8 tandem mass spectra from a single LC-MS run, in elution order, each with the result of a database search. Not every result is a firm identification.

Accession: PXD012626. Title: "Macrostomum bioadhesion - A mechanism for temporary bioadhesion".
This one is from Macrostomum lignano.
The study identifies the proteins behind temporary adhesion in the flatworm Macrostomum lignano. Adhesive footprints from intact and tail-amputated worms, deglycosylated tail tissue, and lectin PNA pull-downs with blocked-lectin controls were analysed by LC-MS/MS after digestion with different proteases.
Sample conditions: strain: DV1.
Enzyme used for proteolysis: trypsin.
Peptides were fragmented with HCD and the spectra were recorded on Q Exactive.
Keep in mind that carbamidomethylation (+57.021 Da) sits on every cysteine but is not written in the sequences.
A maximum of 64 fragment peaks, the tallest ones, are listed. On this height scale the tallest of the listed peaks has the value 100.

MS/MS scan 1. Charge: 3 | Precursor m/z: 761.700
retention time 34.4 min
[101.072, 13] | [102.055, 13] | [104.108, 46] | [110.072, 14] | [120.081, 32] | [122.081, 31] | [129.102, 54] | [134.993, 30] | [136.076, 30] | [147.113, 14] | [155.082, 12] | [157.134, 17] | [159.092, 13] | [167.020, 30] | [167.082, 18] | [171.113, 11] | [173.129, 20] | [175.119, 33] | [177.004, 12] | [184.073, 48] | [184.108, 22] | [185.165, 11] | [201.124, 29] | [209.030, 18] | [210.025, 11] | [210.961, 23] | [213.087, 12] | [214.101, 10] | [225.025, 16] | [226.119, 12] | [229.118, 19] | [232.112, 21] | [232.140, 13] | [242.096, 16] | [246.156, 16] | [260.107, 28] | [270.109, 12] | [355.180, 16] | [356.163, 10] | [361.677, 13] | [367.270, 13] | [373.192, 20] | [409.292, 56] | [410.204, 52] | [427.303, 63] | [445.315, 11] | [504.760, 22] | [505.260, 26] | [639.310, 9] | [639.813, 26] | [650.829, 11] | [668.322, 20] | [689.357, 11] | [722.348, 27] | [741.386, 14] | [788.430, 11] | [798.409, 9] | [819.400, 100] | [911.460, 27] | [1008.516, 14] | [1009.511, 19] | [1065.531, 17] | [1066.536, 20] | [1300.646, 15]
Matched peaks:
101.072: a1
102.055: immonium E
136.076: immonium Y
175.119: y1
232.112: a2
242.096: b2-H2O
246.156: y2
260.107: b2
355.180: b3-H2O
356.163: b3-NH3
361.677: y6 2+
373.192: b3
410.204: y7 2+
722.348: y6
819.400: y7
Proposed peptide: QMIIGVNKM(ox)DSTEPPYSEAR with an M+1 precursor
Probability correct: 0.85
Close rivals: nothing close

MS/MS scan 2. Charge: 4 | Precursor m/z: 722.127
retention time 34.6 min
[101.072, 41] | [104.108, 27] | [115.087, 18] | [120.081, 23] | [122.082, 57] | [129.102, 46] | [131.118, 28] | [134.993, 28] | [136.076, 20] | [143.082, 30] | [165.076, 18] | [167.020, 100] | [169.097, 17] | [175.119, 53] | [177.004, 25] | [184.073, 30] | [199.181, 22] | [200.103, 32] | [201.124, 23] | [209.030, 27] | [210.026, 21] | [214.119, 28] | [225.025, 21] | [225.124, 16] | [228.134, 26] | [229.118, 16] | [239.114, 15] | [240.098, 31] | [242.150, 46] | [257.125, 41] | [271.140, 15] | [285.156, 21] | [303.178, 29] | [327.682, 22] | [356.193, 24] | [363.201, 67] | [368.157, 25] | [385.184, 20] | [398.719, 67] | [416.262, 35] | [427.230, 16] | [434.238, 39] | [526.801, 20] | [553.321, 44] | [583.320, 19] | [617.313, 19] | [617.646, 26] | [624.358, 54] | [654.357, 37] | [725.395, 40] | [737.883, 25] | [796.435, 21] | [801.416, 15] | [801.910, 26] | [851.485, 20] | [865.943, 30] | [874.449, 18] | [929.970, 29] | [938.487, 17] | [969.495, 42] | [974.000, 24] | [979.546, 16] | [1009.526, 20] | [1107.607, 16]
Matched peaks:
101.072: immonium Q
175.119: y1
214.119: AAA internal
225.124: b2-NH3
242.150: b2
271.140: QAA internal
285.156: AAAA internal
303.178: y2
356.193: QQV internal
385.184: QQQ internal
416.262: y3
427.230: QQVA internal
553.321: y4
583.320: b6
624.358: y5
654.357: b7
725.395: b8
737.883: y12-NH3 2+
796.435: b9
801.910: y13-NH3 2+
851.485: y7
865.943: y14-NH3 2+
874.449: y14 2+
929.970: y15-NH3 2+
974.000: y16 2+
979.546: y8
1107.607: y9
Proposed peptide: LQQAAAAAAAAAQQQQQQQQQVAHLQR with an M+1 precursor
Probability correct: 0.99
Close rivals: nothing close

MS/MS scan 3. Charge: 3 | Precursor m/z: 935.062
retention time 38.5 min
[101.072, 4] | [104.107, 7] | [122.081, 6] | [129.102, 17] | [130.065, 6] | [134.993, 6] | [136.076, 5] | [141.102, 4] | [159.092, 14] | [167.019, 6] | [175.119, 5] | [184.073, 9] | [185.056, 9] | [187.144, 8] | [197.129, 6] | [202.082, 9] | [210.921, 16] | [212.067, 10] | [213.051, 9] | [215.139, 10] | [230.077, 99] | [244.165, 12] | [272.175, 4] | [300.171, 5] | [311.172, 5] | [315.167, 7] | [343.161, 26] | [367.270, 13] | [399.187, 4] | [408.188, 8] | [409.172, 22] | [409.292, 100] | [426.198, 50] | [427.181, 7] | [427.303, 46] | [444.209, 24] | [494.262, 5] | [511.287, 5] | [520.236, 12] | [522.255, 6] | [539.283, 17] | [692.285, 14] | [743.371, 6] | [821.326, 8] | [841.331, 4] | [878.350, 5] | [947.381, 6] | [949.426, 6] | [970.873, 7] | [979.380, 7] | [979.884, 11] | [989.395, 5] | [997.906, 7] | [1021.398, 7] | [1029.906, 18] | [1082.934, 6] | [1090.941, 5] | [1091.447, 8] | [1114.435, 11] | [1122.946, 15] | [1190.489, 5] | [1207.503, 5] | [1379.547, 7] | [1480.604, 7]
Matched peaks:
101.072: immonium Q
159.092: immonium W
187.144: LT-CO internal
197.129: LT-H2O internal
202.082: a2
212.067: b2-H2O
213.051: b2-NH3
215.139: LT internal
230.077: b2
272.175: LW-CO internal
300.171: LW internal
315.167: a3
343.161: b3
426.198: b4-H2O
427.181: b4-NH3
444.209: b4
520.236: y5
539.283: b5-H2O
692.285: y7
743.371: b6
821.326: y8
878.350: y16 2+
947.381: y18-CH4SO 2+
949.426: y9
970.873: y18-NH3 2+
979.380: y18 2+
979.884: y18 2+ M+1
997.906: y19-CH4SO 2+
1021.398: y19-NH3 2+
1029.906: y19 2+
1090.941: y20-CH4SO 2+
1091.447: y20-CH4SO 2+ M+1
1114.435: y20-NH3 2+
1122.946: y20 2+
1190.489: y11-NH3
1207.503: y11
1379.547: y13
1480.604: y14
Proposed peptide: DNLTLWTSDM(ox)QTGDEEKEGDKDSGN with an M+2 precursor
Probability correct: 0.99
Close rivals: nothing close

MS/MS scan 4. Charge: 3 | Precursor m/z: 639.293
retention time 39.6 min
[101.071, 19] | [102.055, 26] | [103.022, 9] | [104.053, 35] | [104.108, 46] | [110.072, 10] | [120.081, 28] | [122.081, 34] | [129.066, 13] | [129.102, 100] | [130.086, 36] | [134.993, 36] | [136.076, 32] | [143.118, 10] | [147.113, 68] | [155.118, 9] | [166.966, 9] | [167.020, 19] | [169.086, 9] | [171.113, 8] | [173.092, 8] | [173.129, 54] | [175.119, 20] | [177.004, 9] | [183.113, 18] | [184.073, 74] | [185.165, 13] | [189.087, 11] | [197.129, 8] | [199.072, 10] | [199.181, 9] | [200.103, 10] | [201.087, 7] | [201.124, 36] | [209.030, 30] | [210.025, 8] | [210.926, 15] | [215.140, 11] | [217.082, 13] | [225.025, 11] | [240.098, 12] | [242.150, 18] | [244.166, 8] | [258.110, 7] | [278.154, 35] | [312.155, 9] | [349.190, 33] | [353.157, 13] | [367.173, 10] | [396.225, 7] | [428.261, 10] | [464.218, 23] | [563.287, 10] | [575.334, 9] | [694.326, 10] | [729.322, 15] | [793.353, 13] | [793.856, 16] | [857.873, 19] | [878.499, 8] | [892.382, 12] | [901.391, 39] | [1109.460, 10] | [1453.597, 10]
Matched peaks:
101.071: immonium Q
102.055: immonium E
104.053: immonium M
129.102: y1-H2O
130.086: y1-NH3
136.076: immonium Y
147.113: y1
173.129: a2
183.113: b2-H2O
201.124: b2
278.154: y2
312.155: b3-H2O
349.190: y3
464.218: y4
563.287: y5
694.326: y6
729.322: y12 2+
793.353: y13 2+
793.856: y13 2+ M+1
857.873: y14 2+
892.382: y15-H2O 2+
901.391: y15 2+
Proposed peptide: LSEQAERYDEMVDAMK with an M+1 precursor
Probability correct: 0.99
Close rivals: nothing close

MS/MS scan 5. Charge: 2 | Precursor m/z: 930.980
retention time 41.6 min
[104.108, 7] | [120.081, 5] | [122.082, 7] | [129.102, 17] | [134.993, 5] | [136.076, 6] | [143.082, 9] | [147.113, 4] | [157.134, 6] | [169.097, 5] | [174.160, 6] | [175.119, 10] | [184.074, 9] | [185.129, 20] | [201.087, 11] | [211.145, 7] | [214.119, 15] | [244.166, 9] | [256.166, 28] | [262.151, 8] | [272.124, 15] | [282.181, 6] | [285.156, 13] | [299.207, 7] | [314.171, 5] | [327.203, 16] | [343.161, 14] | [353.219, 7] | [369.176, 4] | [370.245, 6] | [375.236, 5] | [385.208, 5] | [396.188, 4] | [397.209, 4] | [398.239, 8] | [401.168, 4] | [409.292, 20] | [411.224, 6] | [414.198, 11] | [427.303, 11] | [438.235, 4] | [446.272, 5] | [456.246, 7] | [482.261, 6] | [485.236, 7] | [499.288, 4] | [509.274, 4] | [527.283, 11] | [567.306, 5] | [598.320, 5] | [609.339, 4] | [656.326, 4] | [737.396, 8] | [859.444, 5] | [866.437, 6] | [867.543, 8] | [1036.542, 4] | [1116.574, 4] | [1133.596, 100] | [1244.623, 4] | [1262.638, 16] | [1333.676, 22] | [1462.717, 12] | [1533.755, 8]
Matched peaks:
136.076: immonium Y
143.082: AA internal
157.134: a2
175.119: y1
185.129: b2
201.087: AE internal
214.119: AAA internal
256.166: b3
262.151: y2
272.124: AAE internal
285.156: AAAA internal
299.207: a4
327.203: b4
343.161: AAAE internal
370.245: a5
375.236: y3
397.209: EPGL internal
398.239: b5
401.168: AEAE internal
446.272: y4
499.288: a6
509.274: b6-H2O
527.283: b6
567.306: y10 2+
598.320: b7
609.339: y5
737.396: y6
866.437: y7
1036.542: y9
1116.574: y10-NH3
1133.596: y10
1244.623: y11-H2O
1262.638: y11
1333.676: y12
1462.717: y13
1533.755: y14
Proposed peptide: LAAAAEAEPGLEQYAISR with an M+1 precursor
Probability correct: 0.99
Close rivals: nothing close

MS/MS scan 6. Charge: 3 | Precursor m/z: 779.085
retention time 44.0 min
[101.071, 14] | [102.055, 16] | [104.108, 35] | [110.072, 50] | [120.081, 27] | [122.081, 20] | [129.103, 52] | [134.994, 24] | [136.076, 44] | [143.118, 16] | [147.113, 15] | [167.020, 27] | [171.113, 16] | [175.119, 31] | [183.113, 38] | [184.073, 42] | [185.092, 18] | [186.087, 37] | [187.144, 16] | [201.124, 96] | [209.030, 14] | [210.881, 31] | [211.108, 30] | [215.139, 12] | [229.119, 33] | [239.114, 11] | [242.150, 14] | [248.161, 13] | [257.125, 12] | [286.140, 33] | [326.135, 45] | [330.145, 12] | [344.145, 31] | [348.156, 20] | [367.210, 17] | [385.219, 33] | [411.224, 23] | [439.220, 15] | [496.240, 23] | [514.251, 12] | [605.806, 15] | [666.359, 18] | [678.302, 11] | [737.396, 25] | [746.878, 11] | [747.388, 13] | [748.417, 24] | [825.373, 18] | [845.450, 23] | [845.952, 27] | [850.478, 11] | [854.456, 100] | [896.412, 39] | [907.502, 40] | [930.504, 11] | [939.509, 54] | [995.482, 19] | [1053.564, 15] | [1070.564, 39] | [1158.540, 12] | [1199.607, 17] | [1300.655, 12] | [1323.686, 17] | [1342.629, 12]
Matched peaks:
101.071: immonium Q
102.055: a1
110.072: immonium H
129.103: y1-H2O
143.118: IG-CO internal
147.113: y1
171.113: IG internal
201.124: a2
211.108: b2-H2O
229.119: b2
239.114: HT internal
242.150: LQ internal
248.161: y2
286.140: DIG internal
326.135: b3-H2O
344.145: b3
367.210: y3-H2O
385.219: y3
439.220: b4-H2O
496.240: b5-H2O
514.251: b5
748.417: y13 2+
845.450: y15-H2O 2+
845.952: y15-H2O 2+ M+1
854.456: y15 2+
930.504: y17-H2O 2+
939.509: y17 2+
1053.564: y19 2+
Proposed peptide: EVDIGIPDTAGREEILQIHTK with an M+1 precursor
Probability correct: 0.90
Close rivals: nothing close

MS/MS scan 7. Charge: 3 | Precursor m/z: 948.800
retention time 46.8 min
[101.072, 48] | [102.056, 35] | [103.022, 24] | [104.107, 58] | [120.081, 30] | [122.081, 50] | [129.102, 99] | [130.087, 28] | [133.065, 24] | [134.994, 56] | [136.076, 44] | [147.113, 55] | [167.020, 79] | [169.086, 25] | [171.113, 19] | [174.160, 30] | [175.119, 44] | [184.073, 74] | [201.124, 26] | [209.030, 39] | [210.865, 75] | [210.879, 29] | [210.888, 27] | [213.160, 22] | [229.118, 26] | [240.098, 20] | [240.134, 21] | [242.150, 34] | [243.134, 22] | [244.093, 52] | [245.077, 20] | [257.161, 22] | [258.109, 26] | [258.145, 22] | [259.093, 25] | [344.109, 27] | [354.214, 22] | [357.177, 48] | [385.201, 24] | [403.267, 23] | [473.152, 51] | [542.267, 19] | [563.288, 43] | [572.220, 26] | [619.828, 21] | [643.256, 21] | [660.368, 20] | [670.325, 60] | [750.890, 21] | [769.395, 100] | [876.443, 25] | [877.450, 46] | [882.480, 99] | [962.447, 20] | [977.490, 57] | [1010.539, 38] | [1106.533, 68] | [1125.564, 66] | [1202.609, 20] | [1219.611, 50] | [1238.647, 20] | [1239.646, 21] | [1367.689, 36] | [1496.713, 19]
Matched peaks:
101.072: immonium Q
102.056: immonium E
129.102: y1-H2O
130.087: y1-NH3
147.113: y1
257.161: y2-H2O
258.145: y2-NH3
357.177: IQD internal
385.201: b6 2+
403.267: y3
542.267: b4
563.288: b9 2+
619.828: b10 2+
660.368: y5
670.325: b5
769.395: b6
876.443: y7
882.480: b7
977.490: y8
1010.539: b8
1106.533: y9
1125.564: b9
1219.611: y10
1238.647: b10
1239.646: b10 M+1
1367.689: b11
Proposed peptide: REQQQVIQDLEEQ(deam)LETSEEQKQK
Probability correct: 0.60
Close rivals: REQQQVIQDLEEQLETSEEQKQK with an M+1 precursor - 0.25

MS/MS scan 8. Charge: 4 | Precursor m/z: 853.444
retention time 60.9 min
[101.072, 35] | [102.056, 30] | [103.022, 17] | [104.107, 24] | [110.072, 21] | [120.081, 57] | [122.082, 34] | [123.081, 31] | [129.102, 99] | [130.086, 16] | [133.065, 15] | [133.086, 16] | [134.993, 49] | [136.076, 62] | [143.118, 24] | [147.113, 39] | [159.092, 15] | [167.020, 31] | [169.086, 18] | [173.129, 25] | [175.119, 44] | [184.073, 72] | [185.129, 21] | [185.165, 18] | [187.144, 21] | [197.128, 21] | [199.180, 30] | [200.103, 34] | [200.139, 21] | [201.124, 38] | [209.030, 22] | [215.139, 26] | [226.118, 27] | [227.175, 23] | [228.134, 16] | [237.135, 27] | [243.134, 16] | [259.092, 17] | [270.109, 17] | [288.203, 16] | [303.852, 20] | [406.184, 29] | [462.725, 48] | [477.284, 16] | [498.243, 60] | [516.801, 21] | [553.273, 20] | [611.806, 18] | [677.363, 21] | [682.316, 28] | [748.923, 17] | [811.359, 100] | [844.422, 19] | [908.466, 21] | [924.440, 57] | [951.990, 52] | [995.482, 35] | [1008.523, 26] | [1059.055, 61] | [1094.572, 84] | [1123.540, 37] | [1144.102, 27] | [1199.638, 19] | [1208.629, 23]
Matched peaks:
101.072: immonium Q
102.056: immonium E
110.072: immonium H
129.102: y1-H2O
130.086: y1-NH3
147.113: y1
173.129: IS-CO internal
185.129: IA internal
187.144: TI-CO internal
197.128: TI-H2O internal
199.180: LI-CO internal
200.103: AQ internal
200.139: QV-CO internal
201.124: IS internal
215.139: TI internal
227.175: LI internal
228.134: QV internal
237.135: b2
243.134: EI internal
259.092: EE internal
406.184: b7 2+
462.725: b8 2+
477.284: y4
498.243: b9 2+
553.273: b5
611.806: b11 2+
677.363: y6
682.316: b6
811.359: b7
908.466: y17 2+
924.440: b8
951.990: y18 2+
995.482: b9
1008.523: y19 2+
1059.055: y20 2+
1094.572: y21 2+
1123.540: b10
1144.102: y22 2+
Proposed peptide: HVSTQEEIAQVATISANGDRDIGNLIAEAMKK with an M+1 precursor
Probability correct: 0.90
Close rivals: nothing close